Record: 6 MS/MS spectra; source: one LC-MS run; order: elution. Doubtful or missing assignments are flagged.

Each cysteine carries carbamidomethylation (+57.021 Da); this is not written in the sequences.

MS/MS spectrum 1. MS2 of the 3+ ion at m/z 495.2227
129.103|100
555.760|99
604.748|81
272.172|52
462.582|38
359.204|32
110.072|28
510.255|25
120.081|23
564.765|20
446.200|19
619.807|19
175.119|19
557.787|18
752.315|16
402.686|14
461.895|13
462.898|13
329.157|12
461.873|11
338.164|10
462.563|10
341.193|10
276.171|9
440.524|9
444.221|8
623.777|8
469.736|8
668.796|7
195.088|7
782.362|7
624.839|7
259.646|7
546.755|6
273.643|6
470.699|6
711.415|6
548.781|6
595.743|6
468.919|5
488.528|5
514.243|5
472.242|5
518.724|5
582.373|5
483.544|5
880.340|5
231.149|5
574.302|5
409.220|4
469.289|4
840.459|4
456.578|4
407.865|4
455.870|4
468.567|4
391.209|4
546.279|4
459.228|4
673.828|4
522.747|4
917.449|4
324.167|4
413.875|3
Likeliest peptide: FKGDRPPCS(+79.97)PSR
Certainty: confident, 99%
Competing matches: none
Precursor error: +1.6 ppm
Assignments: {"120.08": "imm(F)", "175.12": "y1", "276.17": "b2", "329.16": "int GDR", "341.19": "y3-18", "359.20": "y3", "446.20": "y11(3+)", "462.56": "parent-98(3+)", "462.90": "parent-98(3+) iso1", "469.74": "y8-98(2+)", "514.24": "b9-98(2+)", "518.72": "y8(2+)", "555.76": "y10-98(2+)", "595.74": "y10-18(2+)", "604.75": "y10(2+)", "619.81": "y11-98(2+)", "668.80": "y11(2+)", "782.36": "y7-98", "880.34": "y7"}

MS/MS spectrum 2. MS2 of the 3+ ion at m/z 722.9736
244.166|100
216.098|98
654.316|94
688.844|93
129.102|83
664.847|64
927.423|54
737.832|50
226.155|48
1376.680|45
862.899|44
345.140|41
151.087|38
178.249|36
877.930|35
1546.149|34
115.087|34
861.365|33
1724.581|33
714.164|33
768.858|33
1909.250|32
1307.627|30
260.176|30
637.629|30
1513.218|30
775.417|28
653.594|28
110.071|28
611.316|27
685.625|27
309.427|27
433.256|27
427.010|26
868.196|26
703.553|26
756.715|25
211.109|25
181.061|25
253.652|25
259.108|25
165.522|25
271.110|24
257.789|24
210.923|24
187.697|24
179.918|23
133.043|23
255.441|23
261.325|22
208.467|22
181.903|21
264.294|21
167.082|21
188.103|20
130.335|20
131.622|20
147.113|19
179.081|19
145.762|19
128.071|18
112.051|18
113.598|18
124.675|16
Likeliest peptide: SQETSCPSPASSVAS(+79.97)HETPK
Certainty: unlikely, 30%
Competing matches: SQETSCPSPASS(+79.97)VASHETPK [unlikely, 25%]; SQETSCPS(+79.97)PASSVASHETPK [unlikely, 15%]; SQETSCPSPAS(+79.97)SVASHETPK [unlikely, 15%]
Localization is not certain.
Assignments for the first candidate: {"110.07": "imm(H)", "129.10": "y1-18", "133.04": "imm(C(cam))", "147.11": "y1", "188.10": "a2", "216.10": "b2", "226.16": "y2-18", "244.17": "y2", "345.14": "b3", "611.32": "y5", "688.84": "y14-98(2+)", "737.83": "y14(2+)", "768.86": "y15-98(2+)", "861.37": "y16(2+)", "862.90": "y17-98(2+)", "927.42": "y18-98(2+)", "1376.68": "y14-98"}

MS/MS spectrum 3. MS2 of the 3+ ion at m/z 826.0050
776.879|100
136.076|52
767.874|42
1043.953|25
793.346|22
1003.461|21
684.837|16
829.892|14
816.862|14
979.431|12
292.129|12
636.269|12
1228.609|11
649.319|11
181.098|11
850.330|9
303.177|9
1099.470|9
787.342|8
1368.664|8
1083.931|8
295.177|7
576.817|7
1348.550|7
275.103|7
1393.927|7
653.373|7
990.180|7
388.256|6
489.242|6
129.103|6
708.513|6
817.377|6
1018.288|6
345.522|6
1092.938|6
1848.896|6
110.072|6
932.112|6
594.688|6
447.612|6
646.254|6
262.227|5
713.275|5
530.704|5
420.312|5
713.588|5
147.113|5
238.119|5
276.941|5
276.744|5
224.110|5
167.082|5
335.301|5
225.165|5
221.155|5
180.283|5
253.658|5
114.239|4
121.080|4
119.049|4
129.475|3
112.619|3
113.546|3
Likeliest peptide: YQEDS(+79.97)DPERSDYEEHQLQK
Certainty: probable, 90%
Competing matches: none
Precursor error: +2.7 ppm
Assignments: {"110.07": "imm(H)", "129.10": "y1-18", "136.08": "imm(Y)", "147.11": "y1", "275.10": "b2-17", "292.13": "b2", "388.26": "y3", "653.37": "y5", "793.35": "parent-98(3+)", "829.89": "y13(2+)", "979.43": "y16-98(2+)", "1043.95": "y17-98(2+)", "1083.93": "y17-18(2+)", "1092.94": "y17(2+)"}

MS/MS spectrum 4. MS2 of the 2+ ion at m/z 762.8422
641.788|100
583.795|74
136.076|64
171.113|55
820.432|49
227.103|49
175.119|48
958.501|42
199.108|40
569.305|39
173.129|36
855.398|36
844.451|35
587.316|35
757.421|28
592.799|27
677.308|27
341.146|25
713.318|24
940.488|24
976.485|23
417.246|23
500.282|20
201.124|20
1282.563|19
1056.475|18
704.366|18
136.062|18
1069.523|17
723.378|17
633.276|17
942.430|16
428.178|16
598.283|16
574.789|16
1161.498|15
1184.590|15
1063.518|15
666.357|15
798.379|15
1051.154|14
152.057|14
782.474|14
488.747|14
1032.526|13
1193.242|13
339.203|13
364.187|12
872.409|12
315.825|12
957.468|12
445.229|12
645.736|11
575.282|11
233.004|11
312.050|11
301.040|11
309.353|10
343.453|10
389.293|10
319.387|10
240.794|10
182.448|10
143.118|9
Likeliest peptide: SLYSSS(+79.97)PGGAYVTR
Certainty: probable, 95%
Competing matches: none
Precursor error: +2.7 ppm
Assignments: {"136.08": "imm(Y)", "173.13": "a2", "175.12": "y1", "201.12": "b2", "364.19": "b3", "445.23": "y9-98(2+)", "488.75": "y10-98(2+)", "666.36": "y6", "723.38": "y7", "820.43": "y8", "976.49": "y10-98", "1063.52": "y11-98", "1161.50": "y11"}

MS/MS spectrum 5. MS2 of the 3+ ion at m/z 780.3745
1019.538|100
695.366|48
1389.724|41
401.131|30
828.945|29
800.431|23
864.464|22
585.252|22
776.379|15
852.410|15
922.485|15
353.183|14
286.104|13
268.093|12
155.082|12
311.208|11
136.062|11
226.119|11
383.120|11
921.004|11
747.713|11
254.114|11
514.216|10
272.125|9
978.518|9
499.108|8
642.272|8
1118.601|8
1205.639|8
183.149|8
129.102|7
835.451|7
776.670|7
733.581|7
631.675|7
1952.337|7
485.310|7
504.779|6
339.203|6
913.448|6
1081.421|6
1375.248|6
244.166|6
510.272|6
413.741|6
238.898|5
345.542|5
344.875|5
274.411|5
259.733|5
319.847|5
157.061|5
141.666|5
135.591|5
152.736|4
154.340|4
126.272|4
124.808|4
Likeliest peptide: S(+79.97)SEDLAGPLPSSVPSSTTSSKPK
Certainty: possible, 60%
Competing matches: SS(+79.97)EDLAGPLPSSVPSSTTSSKPK [possible, 40%]
Localization is not certain.
Assignments for the first candidate: {"129.10": "y1-18", "155.08": "int GP", "157.06": "b2-98", "226.12": "int AGP", "244.17": "y2", "254.11": "int PSS-18", "272.13": "int PSS", "286.10": "b3-98", "339.20": "int LAGP", "401.13": "b4-98", "499.11": "b4", "510.27": "y10(2+)", "514.22": "b5-98", "585.25": "b6-98", "642.27": "b7-98", "695.37": "y14(2+)", "747.71": "parent-98(3+)", "800.43": "y16(2+)", "828.95": "y17(2+)", "835.45": "y8", "852.41": "b9-98", "864.46": "y18(2+)", "921.00": "y19(2+)", "922.49": "y9", "978.52": "y20(2+)", "1019.54": "y10", "1118.60": "y11", "1205.64": "y12", "1389.72": "y14"}

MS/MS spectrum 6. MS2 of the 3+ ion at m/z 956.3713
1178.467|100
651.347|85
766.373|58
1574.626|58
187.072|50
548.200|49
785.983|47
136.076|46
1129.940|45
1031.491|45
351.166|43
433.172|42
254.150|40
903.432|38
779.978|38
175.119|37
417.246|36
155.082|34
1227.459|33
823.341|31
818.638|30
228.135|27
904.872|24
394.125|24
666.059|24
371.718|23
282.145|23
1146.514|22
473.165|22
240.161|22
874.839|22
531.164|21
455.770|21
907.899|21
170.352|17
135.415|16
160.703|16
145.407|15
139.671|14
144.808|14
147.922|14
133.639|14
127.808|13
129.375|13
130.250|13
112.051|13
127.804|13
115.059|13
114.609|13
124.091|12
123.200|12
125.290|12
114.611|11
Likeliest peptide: EGINPGYDDYADS(+79.97)DEDQHDAYLER
Certainty: confident, 99%
Competing matches: none
Precursor error: +1.4 ppm
Assignments: {"136.08": "imm(Y)", "155.08": "int PG", "175.12": "y1", "187.07": "b2", "228.14": "int IN", "282.15": "b3-18", "394.13": "int YDD", "417.25": "y3", "433.17": "int PGYD", "548.20": "int PGYDD", "651.35": "y5", "766.37": "y6", "823.34": "y14-98(2+)", "903.43": "y7", "904.87": "y15-98(2+)", "1031.49": "y8", "1129.94": "y19-98(2+)", "1146.51": "y9", "1178.47": "b11-17", "1227.46": "y20(2+)", "1574.63": "y13-98"}

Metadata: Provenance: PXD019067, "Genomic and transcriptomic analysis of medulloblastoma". The sample is from Mus musculus. Sample details: material: cerebellar neural progenitor cells (primary culture); extract: phosphopeptides. For digestion, trypsin was used. Instrument used: LTQ Orbitrap Elite.